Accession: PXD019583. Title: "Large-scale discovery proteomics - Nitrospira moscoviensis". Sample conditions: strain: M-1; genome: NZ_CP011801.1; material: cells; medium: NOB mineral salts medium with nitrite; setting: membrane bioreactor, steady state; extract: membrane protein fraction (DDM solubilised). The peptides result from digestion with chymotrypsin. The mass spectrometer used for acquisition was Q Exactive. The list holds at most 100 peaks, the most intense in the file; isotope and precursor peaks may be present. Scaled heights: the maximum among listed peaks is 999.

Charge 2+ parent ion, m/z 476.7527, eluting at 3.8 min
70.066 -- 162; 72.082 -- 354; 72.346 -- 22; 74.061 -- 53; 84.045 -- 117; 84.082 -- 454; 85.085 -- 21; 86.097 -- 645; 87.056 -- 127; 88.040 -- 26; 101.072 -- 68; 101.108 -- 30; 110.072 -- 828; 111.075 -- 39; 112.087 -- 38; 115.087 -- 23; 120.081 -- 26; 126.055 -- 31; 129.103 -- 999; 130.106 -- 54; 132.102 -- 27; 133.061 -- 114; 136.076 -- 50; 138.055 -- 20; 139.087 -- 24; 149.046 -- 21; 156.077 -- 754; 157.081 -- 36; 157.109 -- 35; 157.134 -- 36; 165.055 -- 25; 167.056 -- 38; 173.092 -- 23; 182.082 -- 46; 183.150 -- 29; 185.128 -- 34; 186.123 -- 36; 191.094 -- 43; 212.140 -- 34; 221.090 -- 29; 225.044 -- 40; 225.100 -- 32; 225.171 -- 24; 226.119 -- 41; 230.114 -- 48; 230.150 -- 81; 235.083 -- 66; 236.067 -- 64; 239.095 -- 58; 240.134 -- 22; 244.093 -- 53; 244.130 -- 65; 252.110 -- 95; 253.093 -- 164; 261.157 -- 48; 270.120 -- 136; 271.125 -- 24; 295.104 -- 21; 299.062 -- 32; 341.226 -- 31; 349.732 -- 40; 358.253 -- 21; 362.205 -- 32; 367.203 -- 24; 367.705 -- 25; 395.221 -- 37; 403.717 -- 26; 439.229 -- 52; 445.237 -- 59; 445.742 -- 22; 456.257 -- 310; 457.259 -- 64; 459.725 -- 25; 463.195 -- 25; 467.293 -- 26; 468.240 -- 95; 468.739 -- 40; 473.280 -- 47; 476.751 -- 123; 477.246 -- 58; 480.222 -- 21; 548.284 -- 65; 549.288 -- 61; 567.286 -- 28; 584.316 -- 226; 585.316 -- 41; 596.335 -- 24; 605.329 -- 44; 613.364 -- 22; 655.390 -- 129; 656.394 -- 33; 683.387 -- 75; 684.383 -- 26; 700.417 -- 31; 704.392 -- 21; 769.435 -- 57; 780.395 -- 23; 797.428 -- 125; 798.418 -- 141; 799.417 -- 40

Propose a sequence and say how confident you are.
RIADQVNH (confidence 0.99)

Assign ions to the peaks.
72.08	immonium V
84.05	immonium Q-17
86.10	immonium L/I
87.06	immonium N
88.04	immonium D
101.07	immonium Q
110.07	immonium H
111.08	immonium H M+1
112.09	immonium R-17
156.08	y1
157.08	y1 M+1
157.13	int. IA-28
185.13	int. IA
244.09	int. DQ
252.11	y2-18
253.09	y2-17
270.12	y2
271.13	y2 M+1
341.23	b3
439.23	b4-17
456.26	b4
457.26	b4 M+1
468.24	prec-17(2+)
468.74	prec-17(2+) M+1
476.75	prec(2+)
480.22	y4-17
567.29	b5-17
584.32	b5
585.32	b5 M+1
655.39	a6
656.39	a6 M+1
683.39	b6
769.44	a7
780.40	b7-17
797.43	b7